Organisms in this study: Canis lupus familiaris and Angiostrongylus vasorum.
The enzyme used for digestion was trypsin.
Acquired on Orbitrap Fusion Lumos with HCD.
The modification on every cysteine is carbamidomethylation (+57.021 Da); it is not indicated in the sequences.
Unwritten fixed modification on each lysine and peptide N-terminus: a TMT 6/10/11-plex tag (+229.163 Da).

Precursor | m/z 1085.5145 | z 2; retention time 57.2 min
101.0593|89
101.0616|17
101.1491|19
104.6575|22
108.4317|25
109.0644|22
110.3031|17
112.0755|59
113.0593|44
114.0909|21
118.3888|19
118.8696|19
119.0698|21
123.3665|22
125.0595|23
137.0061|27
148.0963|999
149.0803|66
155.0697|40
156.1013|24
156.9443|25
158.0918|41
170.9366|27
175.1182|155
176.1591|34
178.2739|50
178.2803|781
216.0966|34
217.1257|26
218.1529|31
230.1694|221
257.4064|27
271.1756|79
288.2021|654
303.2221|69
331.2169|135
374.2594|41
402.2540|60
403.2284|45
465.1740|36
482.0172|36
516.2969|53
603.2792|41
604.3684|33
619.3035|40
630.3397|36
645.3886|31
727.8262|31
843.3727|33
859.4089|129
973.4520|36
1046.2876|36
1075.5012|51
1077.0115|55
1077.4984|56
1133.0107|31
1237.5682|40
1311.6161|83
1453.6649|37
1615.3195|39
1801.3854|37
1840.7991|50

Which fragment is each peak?
288.2021 -> y(2), 230.1694 -> whole tag, 175.1182 -> y(1), 331.2169 -> b(1), 859.4089 -> b(6), 1311.6161 -> y(11), 271.1756 -> y(2)-NH3, 303.2221 -> a(1), 402.2540 -> b(2), 516.2969 -> b(3), 403.2284 -> y(3), 158.0918 -> y(1)-NH3, 374.2594 -> a(2), 1237.5682 -> b(9), 619.3035 -> y(5), 630.3397 -> b(4), 973.4520 -> b(7)

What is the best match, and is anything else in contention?
TANNNDNTYSQVSEDLR (confidence 0.99)

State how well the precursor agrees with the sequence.
Calculation gives m/z 1085.5141, hence an error of +0.3 ppm.

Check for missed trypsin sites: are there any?
None present.

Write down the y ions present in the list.
y1, y2, y3, y5 and y11.